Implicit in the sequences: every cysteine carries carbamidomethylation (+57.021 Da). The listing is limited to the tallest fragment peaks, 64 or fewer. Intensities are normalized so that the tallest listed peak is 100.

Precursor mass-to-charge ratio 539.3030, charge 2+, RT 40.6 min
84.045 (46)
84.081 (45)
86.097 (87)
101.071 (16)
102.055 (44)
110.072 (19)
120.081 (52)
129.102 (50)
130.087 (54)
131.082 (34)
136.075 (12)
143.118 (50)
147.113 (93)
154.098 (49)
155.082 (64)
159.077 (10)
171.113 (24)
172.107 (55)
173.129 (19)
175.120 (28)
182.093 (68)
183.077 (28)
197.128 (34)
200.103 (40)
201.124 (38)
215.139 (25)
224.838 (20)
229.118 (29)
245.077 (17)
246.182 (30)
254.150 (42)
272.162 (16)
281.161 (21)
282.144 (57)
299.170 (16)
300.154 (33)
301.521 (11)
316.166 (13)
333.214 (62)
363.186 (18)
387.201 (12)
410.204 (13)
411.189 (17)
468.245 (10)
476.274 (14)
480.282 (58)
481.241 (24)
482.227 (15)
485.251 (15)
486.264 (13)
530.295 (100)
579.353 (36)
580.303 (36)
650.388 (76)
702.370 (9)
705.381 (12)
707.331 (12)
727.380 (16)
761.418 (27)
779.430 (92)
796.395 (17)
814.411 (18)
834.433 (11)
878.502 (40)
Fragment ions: 84.05 Imm-E-H2O, 84.08 Imm-K-NH3, 101.07 a1, 102.06 Imm-E, 120.08 Imm-F, 129.10 y1-H2O, 130.09 y1-NH3, 143.12 internal-AV-CO, 147.11 y1, 171.11 internal-AV, 172.11 a2, 182.09 b2-H2O, 183.08 b2-NH3, 200.10 b2, 201.12 internal-VE-CO, 229.12 internal-VE, 246.18 y2, 281.16 b3-H2O, 282.14 b3-NH3, 299.17 b3, 300.15 internal-AVE, 333.21 y3, 410.20 b4-H2O, 411.19 b4-NH3, 480.28 y4, 481.24 b5-H2O, 482.23 b5-NH3, 530.30 precursor-H2O++, 579.35 y5, 650.39 y6, 727.38 b7-H2O, 761.42 y7-H2O, 779.43 y7, 814.41 b8-H2O, 878.50 y8
Call: QAVEAVFSVK, 0.99
PTMs: none
Elemental formula: C49H80N12O15
Explained intensity: 69%
Cleavages seen: 8 of 9
Observed mass: 1076.591 Da

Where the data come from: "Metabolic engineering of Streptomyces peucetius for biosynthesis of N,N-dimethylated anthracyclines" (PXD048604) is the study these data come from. The sample material stems from Streptomyces peucetius subsp. caesius. enzyme=trypsin. MS/MS on Q Exactive HF, fragmentation by HCD.